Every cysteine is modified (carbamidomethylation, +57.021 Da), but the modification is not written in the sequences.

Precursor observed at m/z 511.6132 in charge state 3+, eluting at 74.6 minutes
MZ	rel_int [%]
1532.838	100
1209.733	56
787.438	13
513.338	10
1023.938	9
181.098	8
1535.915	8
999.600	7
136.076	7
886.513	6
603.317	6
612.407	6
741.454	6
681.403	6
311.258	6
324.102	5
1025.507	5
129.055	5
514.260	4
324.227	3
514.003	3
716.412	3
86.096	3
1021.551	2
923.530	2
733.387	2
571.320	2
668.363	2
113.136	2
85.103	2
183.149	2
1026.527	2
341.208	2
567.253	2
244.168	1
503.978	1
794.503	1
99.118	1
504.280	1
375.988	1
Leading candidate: YCPLLVAIGDRQK (confidence 0.99)
Mods: only the fixed ones; Molecular formula: C68H113N19O19S; Precursor mass error: -0.2 ppm; Cleavages seen: 6 of 12; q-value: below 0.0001; Measured neutral mass: 1531.818 Da; Residues whose order the peaks leave open: Y1-C2, P3-L4, G9-K13
Annotated peaks: imm L/I at 86.096; imm Y at 136.076; b2 at 324.102; int. PLL at 324.227; y5 at 603.317; y6 at 716.412; y7 at 787.438; y8 at 886.513; y9 at 999.600; y11 at 1209.733; parent at 1532.838
Probable second peptide in the scan: TVRPLNIEVGVLPK/3 at m/z 512.31, with y2 at 244.168; y5 at 513.338; y6 at 612.407; b6 at 681.403; y7 at 741.454; b8 at 923.530

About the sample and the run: Species of origin: Pseudomonas fluorescens. Recorded for this sample: material: cells; medium: BHI broth; time: 24 h growth; extract: whole-cell lysate, tryptic digest. Protein digestion was performed with trypsin. Source instrument: TripleTOF 6600.